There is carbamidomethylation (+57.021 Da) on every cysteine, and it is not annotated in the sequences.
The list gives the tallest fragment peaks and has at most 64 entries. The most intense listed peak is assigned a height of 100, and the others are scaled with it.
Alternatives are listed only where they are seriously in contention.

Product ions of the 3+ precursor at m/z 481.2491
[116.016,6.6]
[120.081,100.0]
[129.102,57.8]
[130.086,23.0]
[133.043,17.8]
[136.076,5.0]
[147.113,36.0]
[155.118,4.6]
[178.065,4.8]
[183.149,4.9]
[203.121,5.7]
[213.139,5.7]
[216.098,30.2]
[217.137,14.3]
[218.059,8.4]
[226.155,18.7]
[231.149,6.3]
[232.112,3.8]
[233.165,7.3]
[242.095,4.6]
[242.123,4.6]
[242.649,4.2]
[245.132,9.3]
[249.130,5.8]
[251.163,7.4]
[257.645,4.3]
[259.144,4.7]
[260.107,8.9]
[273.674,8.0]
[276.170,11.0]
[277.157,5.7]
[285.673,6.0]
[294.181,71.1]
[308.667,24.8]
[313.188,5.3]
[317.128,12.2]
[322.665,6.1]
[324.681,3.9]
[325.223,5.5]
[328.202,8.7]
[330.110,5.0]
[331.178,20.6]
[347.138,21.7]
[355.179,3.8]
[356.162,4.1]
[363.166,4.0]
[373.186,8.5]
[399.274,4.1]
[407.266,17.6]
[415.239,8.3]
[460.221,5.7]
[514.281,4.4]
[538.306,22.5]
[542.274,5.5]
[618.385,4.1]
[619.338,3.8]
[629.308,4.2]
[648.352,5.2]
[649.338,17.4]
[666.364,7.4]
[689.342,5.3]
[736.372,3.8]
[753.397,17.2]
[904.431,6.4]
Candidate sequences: {"PKVGCFSQMIFK": 0.99}
PTMs: only the fixed ones | Formula: C66H104N16O16S2 | Error: -0.2 ppm | Intensity explained: 72% | Cleavages seen: 9 of 11 | Order not fixed by the main ion series: P1-K2, G4-C5
Matched peaks: 120.081 imm. F | 129.102 y1-H2O | 130.086 y1-NH3 | 133.043 imm. C(cam) | 147.113 y1 | 216.098 int. SQ | 217.137 int. MI-CO | 218.059 int. GC | 226.155 b2 | 232.112 int. QM-CO | 245.132 int. MI | 260.107 int. QM | 276.170 y2-H2O | 277.157 y2-NH3 | 294.181 y2 | 317.128 int. VGC | 325.223 b3 | 347.138 int. SQM | 363.166 int. FSQ | 407.266 y3 | 460.221 int. SQMI | 514.281 a5 | 538.306 y4 | 542.274 b5 | 649.338 y5-NH3 | 666.364 y5 | 689.342 b6 | 736.372 y6-NH3 | 753.397 y6 | 904.431 b8

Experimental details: Sample conditions: run type: standard. Fragmentation was done with HCD. Material: synthetic peptides.